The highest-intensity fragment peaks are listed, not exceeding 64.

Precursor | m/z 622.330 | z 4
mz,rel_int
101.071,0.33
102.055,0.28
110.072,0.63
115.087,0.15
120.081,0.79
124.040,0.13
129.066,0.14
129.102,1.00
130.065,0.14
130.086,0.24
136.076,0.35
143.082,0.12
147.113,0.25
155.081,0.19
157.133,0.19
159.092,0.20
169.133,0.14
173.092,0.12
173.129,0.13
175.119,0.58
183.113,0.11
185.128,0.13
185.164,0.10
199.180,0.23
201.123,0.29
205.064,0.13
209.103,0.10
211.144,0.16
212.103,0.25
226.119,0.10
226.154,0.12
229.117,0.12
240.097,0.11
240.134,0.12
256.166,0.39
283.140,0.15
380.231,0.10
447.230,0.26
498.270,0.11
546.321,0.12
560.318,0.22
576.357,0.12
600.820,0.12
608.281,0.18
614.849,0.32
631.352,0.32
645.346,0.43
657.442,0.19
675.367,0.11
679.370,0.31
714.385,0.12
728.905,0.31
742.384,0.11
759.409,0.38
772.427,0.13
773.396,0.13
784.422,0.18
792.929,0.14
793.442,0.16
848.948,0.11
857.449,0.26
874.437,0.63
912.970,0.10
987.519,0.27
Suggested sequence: KPGQSFQEQVEHYRDKLLQR
Conf.: 0.99
Alternatives: n/a
Monoisotopic mass: 2485.2826 Da
Protein match: U2 snRNP-associated SURP motif-containing protein (U2SURP, O15042)
Species: Homo sapiens
Neutral mass: 2485.291 Da
Peak identities: 120.08 immonium F; 110.07 immonium H; 175.12 y(1)+; 645.35 b(6)+; 136.08 immonium Y; 101.07 immonium Q; 614.85 y(9)++; 679.37 y(10)++; 728.91 y(11)++; 102.06 immonium E; 857.45 y(13)++; 657.44 y(5)+; 784.42 y(12)-NH3++; 283.14 int(PGQ); 792.93 y(12)++; 773.40 b(7)+; 546.32 y(8)++; 226.15 b(2)+; 498.27 b(5)+; 848.95 y(13)-NH3++; 912.97 y(14)-NH3++

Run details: The origin of the sample is Homo sapiens. Digestion protease: trypsin. The data were collected using HCD fragmentation.